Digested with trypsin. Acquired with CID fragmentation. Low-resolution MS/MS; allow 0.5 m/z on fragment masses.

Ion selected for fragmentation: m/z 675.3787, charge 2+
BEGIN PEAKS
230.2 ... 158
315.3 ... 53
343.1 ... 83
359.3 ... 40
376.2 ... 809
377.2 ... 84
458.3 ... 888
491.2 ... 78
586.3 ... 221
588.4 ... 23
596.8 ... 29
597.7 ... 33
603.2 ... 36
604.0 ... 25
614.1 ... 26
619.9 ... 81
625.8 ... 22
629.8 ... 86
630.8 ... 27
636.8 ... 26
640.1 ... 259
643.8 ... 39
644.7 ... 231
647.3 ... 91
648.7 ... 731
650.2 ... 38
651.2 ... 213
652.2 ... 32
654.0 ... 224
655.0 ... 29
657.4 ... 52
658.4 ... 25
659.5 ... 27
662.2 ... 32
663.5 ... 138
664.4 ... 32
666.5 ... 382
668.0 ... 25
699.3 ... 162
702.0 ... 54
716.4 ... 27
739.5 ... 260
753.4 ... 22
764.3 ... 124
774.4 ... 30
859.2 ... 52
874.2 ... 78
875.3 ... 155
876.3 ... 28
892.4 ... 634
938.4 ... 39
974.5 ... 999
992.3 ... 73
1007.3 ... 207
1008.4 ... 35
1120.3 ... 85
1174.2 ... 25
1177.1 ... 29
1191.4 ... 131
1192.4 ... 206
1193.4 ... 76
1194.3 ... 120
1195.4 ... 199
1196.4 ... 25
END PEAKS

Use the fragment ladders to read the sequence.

Charge 2+ and m/z 675.3787 put the neutral mass of the precursor at 1348.743 Da.

y series from the C-terminal end, starting value H2O + H+ (19.018):
y1 376.2: +357.2 = K(+229.16)
y2 491.2: +115.0 = D
y3 651.2: +160.0 = C(+57.02)
y4 764.3: +113.1 = L/I
y5 892.4: +128.1 = Q
y6 1007.3: +114.9 = D
Spacing between the final y ion and MH+: 342.5 = L/I with the terminal +229.16

b-ion series, N-terminus onward, starting at 1.007 (a proton):
b1 343.1: +342.1 = L/I with the terminal +229.16
b2 458.3: +115.2 = D
b3 586.3: +128.0 = Q
b4 699.3: +113.0 = L/I
b5 859.2: +159.9 = C(+57.02)
b6 974.5: +115.3 = D
Gap between the last b ion and the whole peptide (MH+, less water): 357.2 = K(+229.16)

The sequence assigned to this spectrum is [TMT6plex]-LDQIC[Carbamidomethyl]DK[TMT6plex], and its computed mass is 1348.743 Da. Note that the steps do not separate L from I.

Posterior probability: 99%
Ion assignments:
ion	m/z
b6	974.5
b2	458.3
y1	376.2
y5	892.4
precursor-H2O²⁺	666.5
b3	586.3
y3	651.2
y6	1007.3
b4	699.3
y5-NH3	875.3
y4	764.3
y1+i	377.2
b1	343.1
y2	491.2
a1	315.3
b5	859.2
y1-NH3	359.3
y6+i	1008.4
y3+i	652.2
y5-NH3+i	876.3